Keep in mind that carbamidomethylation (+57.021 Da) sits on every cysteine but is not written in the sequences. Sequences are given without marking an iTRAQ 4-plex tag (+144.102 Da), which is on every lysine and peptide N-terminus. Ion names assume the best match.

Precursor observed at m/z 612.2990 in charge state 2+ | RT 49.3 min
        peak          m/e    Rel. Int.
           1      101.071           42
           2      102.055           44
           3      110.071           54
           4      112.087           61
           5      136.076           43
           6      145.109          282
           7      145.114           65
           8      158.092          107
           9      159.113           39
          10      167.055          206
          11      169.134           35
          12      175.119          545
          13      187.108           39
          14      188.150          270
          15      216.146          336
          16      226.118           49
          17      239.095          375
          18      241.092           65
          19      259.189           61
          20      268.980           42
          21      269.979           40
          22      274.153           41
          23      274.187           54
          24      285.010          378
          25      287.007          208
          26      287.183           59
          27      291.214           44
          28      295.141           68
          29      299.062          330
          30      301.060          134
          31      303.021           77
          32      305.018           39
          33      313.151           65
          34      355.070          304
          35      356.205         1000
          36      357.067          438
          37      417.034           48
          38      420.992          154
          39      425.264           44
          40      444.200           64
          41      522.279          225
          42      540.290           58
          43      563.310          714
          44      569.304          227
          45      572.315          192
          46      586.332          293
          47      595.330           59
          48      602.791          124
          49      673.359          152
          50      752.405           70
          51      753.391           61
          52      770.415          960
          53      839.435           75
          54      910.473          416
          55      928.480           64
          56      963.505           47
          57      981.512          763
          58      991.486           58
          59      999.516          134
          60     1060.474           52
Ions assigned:
y(1) +R 175.12
y(2) +V 274.19
y(5) +PQS 586.33
y(6) +S 673.36
y(7) +P 770.42
b(1) +A 216.15
b(2) +A 287.18
y(1)-NH3 158.09
y(5)-NH3 569.30
y(7)-H2O 752.41
y(7)-NH3 753.39
y(8)-H3PO4 839.44
y(9)-H3PO4 910.47
b(3)-H3PO4 356.21
b(5)-H3PO4 540.29
a(1) 188.15
a(2) 259.19
precursor-H3PO4++ 563.31
internal-SV-CO 159.11
internal-SV 187.11
internal-PQ 226.12
internal-SPQ-H2O 295.14
internal-SPQ 313.15
imm(Q) 101.07
imm(R-NH3) 112.09
cleaved tag 145.11
Ranked matches:
1) AAS(ph)PSPQSVR 0.99
Elemental formula: C45[13C]3H83N15[15N]O19P
Bonds covered: 7 of 9
Source protein: Serine/arginine repetitive matrix protein 1 (Srrm1, Q52KI8)
Residues: 777-786
Organism: Mus musculus
Order not fixed by the main ion series: P6-S8

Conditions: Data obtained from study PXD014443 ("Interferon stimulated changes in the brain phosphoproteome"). Sample organism: Mus musculus. Recorded for this sample: material: primary astrocytes; extract: singly phosphorylated peptides; fraction: 2. The proteins had been digested by trypsin. These spectra were measured on Q Exactive.